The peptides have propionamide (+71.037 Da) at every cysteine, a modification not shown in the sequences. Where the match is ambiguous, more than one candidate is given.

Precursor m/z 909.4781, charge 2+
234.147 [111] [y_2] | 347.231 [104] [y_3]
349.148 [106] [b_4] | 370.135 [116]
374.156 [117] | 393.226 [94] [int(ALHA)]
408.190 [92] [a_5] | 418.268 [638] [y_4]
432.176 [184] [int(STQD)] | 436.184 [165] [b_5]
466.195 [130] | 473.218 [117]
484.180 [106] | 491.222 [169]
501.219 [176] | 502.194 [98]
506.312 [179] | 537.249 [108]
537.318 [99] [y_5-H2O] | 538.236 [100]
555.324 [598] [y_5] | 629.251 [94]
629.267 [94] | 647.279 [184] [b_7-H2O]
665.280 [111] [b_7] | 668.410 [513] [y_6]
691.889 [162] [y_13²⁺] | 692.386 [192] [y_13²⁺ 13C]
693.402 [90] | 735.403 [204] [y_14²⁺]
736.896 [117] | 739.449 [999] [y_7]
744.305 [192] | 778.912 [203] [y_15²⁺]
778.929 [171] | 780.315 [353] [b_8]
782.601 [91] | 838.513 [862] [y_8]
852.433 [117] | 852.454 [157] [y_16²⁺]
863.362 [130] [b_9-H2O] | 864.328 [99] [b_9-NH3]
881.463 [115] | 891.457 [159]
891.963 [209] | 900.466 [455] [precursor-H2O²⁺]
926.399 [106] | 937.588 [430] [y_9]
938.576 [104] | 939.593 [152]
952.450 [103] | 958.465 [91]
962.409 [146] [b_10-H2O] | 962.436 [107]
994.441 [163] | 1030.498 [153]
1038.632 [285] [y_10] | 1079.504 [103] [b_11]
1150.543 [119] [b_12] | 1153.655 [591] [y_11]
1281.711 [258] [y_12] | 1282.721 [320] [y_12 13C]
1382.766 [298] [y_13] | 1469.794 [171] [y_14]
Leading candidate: GGFSSTQDTVVALHALSK, probability 0.99
PTMs: none
Monoisotopic mass: 1816.9319 Da
Share of listed intensity explained: 71%
Cleavages seen: 15 of 17
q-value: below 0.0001
From protein: Alpha-2-macroglobulin (A2M, P01023)
Position in protein: 1246-1263
Organism: Homo sapiens
Precursor neutral mass: 1816.942 Da
Order taken from the database: S17-K18

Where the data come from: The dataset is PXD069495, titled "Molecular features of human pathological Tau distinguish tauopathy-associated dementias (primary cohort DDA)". Material from Homo sapiens was analysed. Sample details: material: cerebral cortex; clinical group: Alzheimer disease; extract: sarkosyl-insoluble fraction. The proteins had been digested by trypsin. Which instrument? timsTOF Pro.